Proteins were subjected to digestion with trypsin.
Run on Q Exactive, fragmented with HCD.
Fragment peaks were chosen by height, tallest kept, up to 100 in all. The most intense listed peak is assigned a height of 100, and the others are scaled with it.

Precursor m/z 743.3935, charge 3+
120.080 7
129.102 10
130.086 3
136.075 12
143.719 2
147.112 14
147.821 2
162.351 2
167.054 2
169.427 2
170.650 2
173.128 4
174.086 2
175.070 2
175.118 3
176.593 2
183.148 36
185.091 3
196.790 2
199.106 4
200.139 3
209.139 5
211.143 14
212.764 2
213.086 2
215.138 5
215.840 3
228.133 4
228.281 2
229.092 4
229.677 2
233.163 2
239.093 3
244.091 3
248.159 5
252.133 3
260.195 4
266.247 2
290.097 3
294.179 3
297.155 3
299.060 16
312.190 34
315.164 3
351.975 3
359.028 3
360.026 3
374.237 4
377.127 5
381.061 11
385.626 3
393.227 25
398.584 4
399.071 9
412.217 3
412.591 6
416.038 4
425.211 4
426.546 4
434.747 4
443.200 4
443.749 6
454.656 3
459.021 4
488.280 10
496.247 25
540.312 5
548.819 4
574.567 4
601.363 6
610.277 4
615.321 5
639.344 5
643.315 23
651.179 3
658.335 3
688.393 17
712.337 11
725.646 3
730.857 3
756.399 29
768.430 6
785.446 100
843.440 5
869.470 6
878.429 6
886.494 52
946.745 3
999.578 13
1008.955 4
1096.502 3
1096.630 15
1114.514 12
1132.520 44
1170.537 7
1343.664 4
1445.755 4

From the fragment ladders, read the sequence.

Precursor at m/z 743.3935 and 3+, hence neutral mass 2227.159 Da.

y series (read from the C-terminus; start 19.018, water plus a proton):
y1 147.112: +128.094 = K
y2 260.195: +113.083 = L/I
y3 374.237: +114.042 = N
y4 488.280: +114.043 = N
y5 601.363: +113.083 = L/I
y6 688.393: +87.030 = S
y7 785.446: +97.053 = P
y8 886.494: +101.048 = T
y9 999.578: +113.084 = L/I
y10 1096.630: +97.052 = P
Taking the last y ion from MH+ leaves 1131.54 = unidentified residues

From the N-terminus, the b series, with one proton (1.007) as its origin:
b 425.211: +424.204 = unidentified residues
b 496.247: +71.036 = A
b 643.315: +147.068 = F
b 756.399: +113.084 = L/I
b 1132.520: +376.121 = unidentified residues

These singly charged ions give only part of the sequence: [424.204 Da]AFL[376.121 Da]PLTPSLNNLK. Any L could be I.

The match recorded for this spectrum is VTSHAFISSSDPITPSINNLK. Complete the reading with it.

Gap 424.204 -> VTSH (424.207)
Gap 376.121 -> SSSD (376.123)
Peptide mass: 2227.148 Da (calculated).

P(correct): 0.99
Assignments: 147.112 -> y1; 260.195 -> y2; 374.237 -> y3; 488.280 -> y4; 601.363 -> y5; 688.393 -> y6; 785.446 -> y7; 393.227 -> y7^2; 886.494 -> y8; 443.749 -> y8^2; 999.578 -> y9; 1096.630 -> y10; 548.819 -> y10^2; 425.211 -> b4; 496.247 -> b5; 643.315 -> b6; 756.399 -> b7; 1132.520 -> b11; 129.102 -> y1-18; 130.086 -> y1-17; 869.470 -> y8-17; 434.747 -> y8-18^2; 1114.514 -> b11-18; 173.128 -> a2; 615.321 -> a6; 175.070 -> int(SS); 183.148 -> int(PI-28); 185.091 -> int(PS); 199.106 -> int(TP); 200.139 -> int(IN-28); 211.143 -> int(PI); 213.086 -> int(DP); 215.138 -> int(IT); 228.133 -> int(IN); 229.092 -> int(NN); 290.097 -> int(SSD); 294.179 -> int(PIT-18); 297.155 -> int(SIN-18); 312.190 -> int(PIT); 315.164 -> int(SIN); 377.127 -> int(SSSD); 412.217 -> int(PSIN); 443.200 -> int(SHAF); 639.344 -> int(PSINNL); 120.080 -> imm. F